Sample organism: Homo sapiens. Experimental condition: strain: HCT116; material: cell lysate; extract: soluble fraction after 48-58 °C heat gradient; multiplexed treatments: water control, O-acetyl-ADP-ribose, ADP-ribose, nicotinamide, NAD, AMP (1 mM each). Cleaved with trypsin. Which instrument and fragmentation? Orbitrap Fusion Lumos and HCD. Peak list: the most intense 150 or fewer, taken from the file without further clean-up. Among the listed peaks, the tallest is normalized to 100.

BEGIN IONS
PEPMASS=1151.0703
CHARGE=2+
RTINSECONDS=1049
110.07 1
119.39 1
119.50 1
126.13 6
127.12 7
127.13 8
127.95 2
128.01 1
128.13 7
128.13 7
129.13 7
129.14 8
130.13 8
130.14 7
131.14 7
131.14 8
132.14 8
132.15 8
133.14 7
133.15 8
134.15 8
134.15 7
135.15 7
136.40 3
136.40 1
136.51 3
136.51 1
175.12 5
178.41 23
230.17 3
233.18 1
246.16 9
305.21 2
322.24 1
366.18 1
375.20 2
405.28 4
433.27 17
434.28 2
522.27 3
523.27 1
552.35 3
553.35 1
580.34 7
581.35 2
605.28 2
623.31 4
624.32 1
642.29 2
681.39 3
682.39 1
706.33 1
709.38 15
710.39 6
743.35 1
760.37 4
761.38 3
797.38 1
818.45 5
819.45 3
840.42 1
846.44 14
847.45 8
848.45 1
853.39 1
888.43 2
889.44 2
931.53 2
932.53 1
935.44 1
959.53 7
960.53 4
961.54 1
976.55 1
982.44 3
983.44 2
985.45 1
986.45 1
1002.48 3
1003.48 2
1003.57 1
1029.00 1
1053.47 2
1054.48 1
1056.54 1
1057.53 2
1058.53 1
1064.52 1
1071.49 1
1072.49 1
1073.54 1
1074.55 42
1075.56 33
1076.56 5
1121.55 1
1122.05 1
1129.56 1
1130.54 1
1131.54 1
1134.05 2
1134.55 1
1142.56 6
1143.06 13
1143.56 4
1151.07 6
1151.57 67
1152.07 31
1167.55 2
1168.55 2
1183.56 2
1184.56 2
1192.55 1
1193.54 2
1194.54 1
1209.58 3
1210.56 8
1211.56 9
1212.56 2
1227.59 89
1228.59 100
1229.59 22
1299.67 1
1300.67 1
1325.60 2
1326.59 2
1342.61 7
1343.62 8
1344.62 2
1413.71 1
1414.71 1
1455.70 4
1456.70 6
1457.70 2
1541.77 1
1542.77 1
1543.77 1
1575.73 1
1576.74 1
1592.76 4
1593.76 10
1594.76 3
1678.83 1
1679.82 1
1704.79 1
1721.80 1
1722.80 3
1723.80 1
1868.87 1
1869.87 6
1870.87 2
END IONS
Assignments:
175.12 y1 +R
246.16 y2 +A
375.20 y3 +E
522.27 y4 +F
623.31 y5 +T
760.37 y6 +H
888.43 y7 +Q
1002.48 y8 +N
1130.54 y9 +Q
1227.59 y10 +P
1342.61 y11 +D
1455.70 y12 +L
1592.76 y13 +H
1721.80 y14 +E
1868.87 y15 +F
433.27 b1 +(+304.21)-Q
580.34 b2 +F
709.38 b3 +E
846.44 b4 +H
959.53 b5 +L
1074.55 b6 +D
1299.67 b8 +PQ
1413.71 b9 +N
1541.77 b10 +Q
1678.83 b11 +H
743.35 y6-NH3
985.45 y8-NH3
1209.58 y10-H2O
1210.56 y10-NH3
1325.60 y11-NH3
1575.73 y13-NH3
1704.79 y14-NH3
1056.54 b6-H2O
1057.53 b6-NH3
405.28 a1
552.35 a2
681.39 a3
818.45 a4
931.53 a5
1142.56 prec-NH3²⁺
1151.07 prec²⁺
366.18 int HLD
605.28 int PQNQH
706.33 int PQNQHT
110.07 immonium H
305.21 cleaved tag
126.13 reporter
127.12 reporter
127.13 reporter
128.13 reporter
128.13 reporter
129.13 reporter
129.14 reporter
130.13 reporter
130.14 reporter
131.14 reporter
131.14 reporter
132.14 reporter
132.15 reporter
133.14 reporter
133.15 reporter
134.15 reporter
134.15 reporter
135.15 reporter
434.28 b1 M+1
523.27 y4 M+1
553.35 a2 M+1
581.35 b2 M+1
624.32 y5 M+1
682.39 a3 M+1
710.39 b3 M+1
761.38 y6 M+1
819.45 a4 M+1
847.45 b4 M+1
848.45 b4 M+2
889.44 y7 M+1
932.53 a5 M+1
960.53 b5 M+1
961.54 b5 M+2
986.45 y8-NH3 M+1
1003.48 y8 M+1
1058.53 b6-NH3 M+1
1075.56 b6 M+1
1076.56 b6 M+2
1131.54 y9 M+1
1143.06 prec-NH3²⁺ M+1
1143.56 prec-NH3²⁺ M+2
1211.56 y10-NH3 M+1
1212.56 y10-NH3 M+2
1228.59 y10 M+1
1229.59 y10 M+2
1300.67 b8 M+1
1326.59 y11-NH3 M+1
1343.62 y11 M+1
1344.62 y11 M+2
1414.71 b9 M+1
1456.70 y12 M+1
1457.70 y12 M+2
1542.77 b10 M+1
1543.77 b10 M+2
1576.74 y13-NH3 M+1
1679.82 b11 M+1
Proposed peptide: (+304.21)-QFEHLDPQNQHTFEAR
How sure: very strong
Other candidates: none in contention
Chemical formula: C95[13C]7H150N28[15N]2O31
Calculated monoisotopic mass: 2300.1259 Da
Matched intensity: 77%
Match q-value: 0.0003
Protein's organism: Homo sapiens
Order not shown by the fragments: none